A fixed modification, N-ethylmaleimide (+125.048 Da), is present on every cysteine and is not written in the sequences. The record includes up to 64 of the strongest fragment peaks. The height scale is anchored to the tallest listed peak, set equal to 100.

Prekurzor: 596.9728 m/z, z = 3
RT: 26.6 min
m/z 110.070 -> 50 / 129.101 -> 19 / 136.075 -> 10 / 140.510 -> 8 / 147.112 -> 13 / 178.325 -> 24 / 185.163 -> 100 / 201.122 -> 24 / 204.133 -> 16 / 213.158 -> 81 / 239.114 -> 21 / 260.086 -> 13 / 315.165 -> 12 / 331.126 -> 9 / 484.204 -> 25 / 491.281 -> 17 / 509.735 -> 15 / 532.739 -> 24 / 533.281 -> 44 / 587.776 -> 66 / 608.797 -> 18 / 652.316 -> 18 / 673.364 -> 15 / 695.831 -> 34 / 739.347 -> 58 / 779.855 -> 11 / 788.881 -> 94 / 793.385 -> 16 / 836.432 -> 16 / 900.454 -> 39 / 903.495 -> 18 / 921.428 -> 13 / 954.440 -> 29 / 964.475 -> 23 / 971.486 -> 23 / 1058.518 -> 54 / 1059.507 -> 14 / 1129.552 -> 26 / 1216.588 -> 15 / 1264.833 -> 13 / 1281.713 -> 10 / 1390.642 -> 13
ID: LVVSSSSASASNAHGSSIK
ID confidence: 99%
PTMs: none
Theoretical neutral mass: 1787.9014 Da
Explained intensity: 60%
Cleavages seen: 11 of 18
Protein match: Ubiquitin-like domain-containing protein (FGENESH: predicted gene_17.10, A0A0K3CVG8)
Protein positions: 140-158
Peptide ends: one end was not made by the enzyme
Residues the ladder does not order: L1-V2, S11-H14, G15-I18
Annotated peaks:
110.070  H immonium
129.101  y1-H2O
147.112  y1
185.163  a2
201.122  int(SI)
213.158  b2
491.281  y5
608.797  y13++
652.316  y14++
695.831  y15++
739.347  y16++
788.881  y17++
900.454  y9
971.486  y10
1058.518  y11
1129.552  y12
1216.588  y13
1390.642  y15

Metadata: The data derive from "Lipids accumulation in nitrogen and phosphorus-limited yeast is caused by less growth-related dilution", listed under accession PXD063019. Organisms in this study: Yarrowia lipolytica and Rhodotorula toruloides. Experimental condition: strain: IFO0880; material: cells; method: label-free data-dependent acquisition, Orbitrap Fusion Lumos. The peptides result from digestion with trypsin. Method used for fragmentation: HCD.